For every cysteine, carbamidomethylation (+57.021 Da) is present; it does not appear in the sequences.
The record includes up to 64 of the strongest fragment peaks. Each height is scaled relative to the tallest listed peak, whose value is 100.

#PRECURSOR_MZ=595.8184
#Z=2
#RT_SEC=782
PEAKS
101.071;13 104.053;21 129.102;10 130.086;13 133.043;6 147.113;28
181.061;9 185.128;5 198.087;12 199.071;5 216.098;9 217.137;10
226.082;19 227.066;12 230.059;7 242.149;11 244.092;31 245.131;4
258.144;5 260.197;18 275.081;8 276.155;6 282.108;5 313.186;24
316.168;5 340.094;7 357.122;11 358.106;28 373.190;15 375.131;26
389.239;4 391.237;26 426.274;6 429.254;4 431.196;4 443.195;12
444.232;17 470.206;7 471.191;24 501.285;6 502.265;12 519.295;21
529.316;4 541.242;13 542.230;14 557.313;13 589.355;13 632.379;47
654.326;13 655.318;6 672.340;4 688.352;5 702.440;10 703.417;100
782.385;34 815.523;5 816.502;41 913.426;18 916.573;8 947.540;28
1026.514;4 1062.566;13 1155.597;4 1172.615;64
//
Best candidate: QDMLALQMIK - 99%
Monoisotopic mass: 1189.6199 Da
Precursor error: +2.0 ppm
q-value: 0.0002
Measured neutral mass: 1189.622 Da
Residues the ladder does not order: none
Fragment assignments:
147.113  y1+
260.197  y2+
391.237  y3+
519.295  y4+
632.379  y5+
703.417  y6+
816.502  y7+
947.540  y8+
1062.566  y9+
244.092  b2+
375.131  b3+
672.340  b6+
129.102  y1-H2O+
130.086  y1-NH3+
501.285  y4-H2O+
502.265  y4-NH3+
226.082  b2-H2O+
227.066  b2-NH3+
357.122  b3-H2O+
358.106  b3-NH3+
470.206  b4-H2O+
471.191  b4-NH3+
541.242  b5-H2O+
542.230  b5-NH3+
654.326  b6-H2O+
782.385  b7-H2O+
913.426  b8-H2O+
1026.514  b9-H2O+
101.071  a1+
216.098  a2+
185.128  internal LA
217.137  internal ML-CO
242.149  internal LQ
245.131  internal ML
313.186  internal ALQ
316.168  internal MLA
373.190  internal LQM
429.254  internal MLAL
431.196  internal DMLA
104.053  M immonium

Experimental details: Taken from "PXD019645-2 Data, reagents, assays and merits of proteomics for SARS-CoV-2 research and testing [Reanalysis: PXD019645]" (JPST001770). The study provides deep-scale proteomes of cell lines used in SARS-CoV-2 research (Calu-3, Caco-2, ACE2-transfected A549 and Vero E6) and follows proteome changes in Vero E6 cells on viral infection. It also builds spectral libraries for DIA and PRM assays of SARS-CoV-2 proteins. Digestion of the proteins employed trypsin. The mass spectrometer was Orbitrap Fusion Lumos.